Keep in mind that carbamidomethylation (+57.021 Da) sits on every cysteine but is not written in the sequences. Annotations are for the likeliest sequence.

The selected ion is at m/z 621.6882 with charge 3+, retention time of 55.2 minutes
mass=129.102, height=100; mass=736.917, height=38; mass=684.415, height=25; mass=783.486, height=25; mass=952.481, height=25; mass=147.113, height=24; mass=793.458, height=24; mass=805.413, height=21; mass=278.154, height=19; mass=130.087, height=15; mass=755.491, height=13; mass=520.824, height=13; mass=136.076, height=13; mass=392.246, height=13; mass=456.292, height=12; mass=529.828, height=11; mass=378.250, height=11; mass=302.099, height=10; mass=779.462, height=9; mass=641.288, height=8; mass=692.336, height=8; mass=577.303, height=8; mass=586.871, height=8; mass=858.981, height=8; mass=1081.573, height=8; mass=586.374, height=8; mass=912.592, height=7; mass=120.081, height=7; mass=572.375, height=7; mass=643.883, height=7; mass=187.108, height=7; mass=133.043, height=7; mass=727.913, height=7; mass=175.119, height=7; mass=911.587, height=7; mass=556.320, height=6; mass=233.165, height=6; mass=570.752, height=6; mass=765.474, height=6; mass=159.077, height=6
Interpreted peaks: y1 +K 147.113; y2 +M 278.154; y5 +GEI 577.303; y6 +D 692.336; y7 +I 805.413; y8 +F 952.481; b5 556.320; b6 +K 684.415; b7 +V 783.486; b7(2+) 392.246; b8 +K 911.587; b8(2+) 456.292; b9(2+) +F 529.828; b10(2+) +I 586.374; b11(2+) +D 643.883; b13(2+) +GE 736.917; b14(2+) +I 793.458; b15(2+) +M 858.981; y1-18 129.102; y1-17 130.087; b7-18 765.474; b9-18(2+) 520.824; b13-18(2+) 727.913; a7 755.491; internal DGE 302.099; imm. F 120.081; b10(2+) M+1 586.871; b8 M+1 912.592
Proposed peptides:
#1 IGRQTKVKFIDGEIMK: 99%
PTMs: none; Chemical formula: C83H143N23O23S; Theoretical neutral mass: 1862.0448 Da; Bond coverage: 10 of 15; Organism: Trichoplusia ni; Observed mass: 1862.043 Da; Order not fixed by the main ion series: I1-T5, G12-E13

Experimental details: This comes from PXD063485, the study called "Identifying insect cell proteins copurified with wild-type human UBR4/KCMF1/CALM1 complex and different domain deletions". Sample source (organism): Trichoplusia ni. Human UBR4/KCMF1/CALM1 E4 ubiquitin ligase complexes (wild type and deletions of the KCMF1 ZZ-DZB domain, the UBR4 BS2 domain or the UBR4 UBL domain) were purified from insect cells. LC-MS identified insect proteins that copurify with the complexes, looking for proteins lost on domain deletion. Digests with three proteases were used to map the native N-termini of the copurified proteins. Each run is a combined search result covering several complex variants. Protease used: Asp-N. Mass spectrometer Orbitrap Exploris 480, fragmentation HCD.